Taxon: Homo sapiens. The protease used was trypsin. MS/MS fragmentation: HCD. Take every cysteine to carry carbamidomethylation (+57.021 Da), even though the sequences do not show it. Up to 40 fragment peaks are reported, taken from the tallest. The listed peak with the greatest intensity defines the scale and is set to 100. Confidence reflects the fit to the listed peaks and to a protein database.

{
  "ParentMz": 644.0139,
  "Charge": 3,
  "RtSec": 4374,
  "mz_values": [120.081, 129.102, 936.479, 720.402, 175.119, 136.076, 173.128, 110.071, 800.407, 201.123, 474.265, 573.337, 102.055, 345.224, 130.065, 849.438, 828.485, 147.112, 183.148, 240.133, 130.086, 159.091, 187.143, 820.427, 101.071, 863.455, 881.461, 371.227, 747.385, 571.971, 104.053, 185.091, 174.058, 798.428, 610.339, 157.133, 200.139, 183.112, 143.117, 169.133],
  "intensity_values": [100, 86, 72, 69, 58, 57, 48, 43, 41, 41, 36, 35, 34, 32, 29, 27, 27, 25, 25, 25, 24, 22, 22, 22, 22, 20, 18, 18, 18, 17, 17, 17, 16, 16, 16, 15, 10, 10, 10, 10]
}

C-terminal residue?
Arginine, i.e. R.

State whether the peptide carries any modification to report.
No.

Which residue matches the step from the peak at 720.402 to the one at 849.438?
Difference 129.036, in line with glutamate (E) (residue mass 129.043).

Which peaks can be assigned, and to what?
[(175.119, "y1+"), (345.224, "y3+"), (474.265, "y4+"), (573.337, "y5+"), (720.402, "y6+"), (849.438, "y7+"), (936.479, "y8+"), (371.227, "b3+"), (881.461, "b9+"), (240.133, "b2-H2O+"), (863.455, "b9-H2O+"), (102.055, "a1+"), (173.128, "internal LS-CO"), (183.112, "internal LS-H2O"), (185.091, "internal PS"), (201.123, "internal LS"), (120.081, "Imm-F")]

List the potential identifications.
EKLPSPSAALSEFVEGLR, 99%

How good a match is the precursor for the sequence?
The calculated value is m/z 644.0142, and the resulting error is -0.5 ppm.